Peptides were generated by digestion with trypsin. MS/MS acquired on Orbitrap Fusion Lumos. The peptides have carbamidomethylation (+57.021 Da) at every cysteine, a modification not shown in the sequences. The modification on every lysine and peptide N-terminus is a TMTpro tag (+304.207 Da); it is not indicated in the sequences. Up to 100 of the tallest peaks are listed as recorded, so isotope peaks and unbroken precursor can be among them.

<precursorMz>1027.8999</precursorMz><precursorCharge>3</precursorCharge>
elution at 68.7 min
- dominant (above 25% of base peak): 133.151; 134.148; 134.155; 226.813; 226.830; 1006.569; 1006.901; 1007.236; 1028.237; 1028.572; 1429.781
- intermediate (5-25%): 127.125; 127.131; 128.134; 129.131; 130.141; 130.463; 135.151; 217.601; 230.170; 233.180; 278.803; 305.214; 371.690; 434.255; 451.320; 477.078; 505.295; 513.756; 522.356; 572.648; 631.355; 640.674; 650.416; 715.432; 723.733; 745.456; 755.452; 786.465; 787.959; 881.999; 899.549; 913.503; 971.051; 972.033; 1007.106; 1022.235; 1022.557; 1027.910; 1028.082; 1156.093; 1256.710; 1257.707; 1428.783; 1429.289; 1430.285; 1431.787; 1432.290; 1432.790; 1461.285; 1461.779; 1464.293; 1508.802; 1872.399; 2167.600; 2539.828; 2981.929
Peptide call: EAPLAIELDHDKVM[Oxidation]NMQAK
ID confidence: about even, 50%
Alternatives: EAPLAIELDHDKVMNM[Oxidation]QAK (about even, 45%)
Precursor neutral mass: 3080.678 Da
What each peak is for the first candidate:
451.32 → y1
522.36 → y2
650.42 → y3
913.50 → y10++
434.26 → b1
505.30 → b2
715.43 → b4
786.47 → b5
899.55 → b6
1256.71 → b9
1508.80 → b11
971.05 → b12++
1006.57 → precursor-CH4SO+++
1022.24 → precursor-NH3+++
305.21 → intact tag
127.13 → reporter ion
127.13 → reporter ion
128.13 → reporter ion
129.13 → reporter ion
130.14 → reporter ion
133.15 → reporter ion
134.15 → reporter ion
134.16 → reporter ion
135.15 → reporter ion
1006.90 → precursor-CH4SO+++ isotope
1007.24 → precursor-CH4SO+++ 2nd isotope
1257.71 → b9 isotope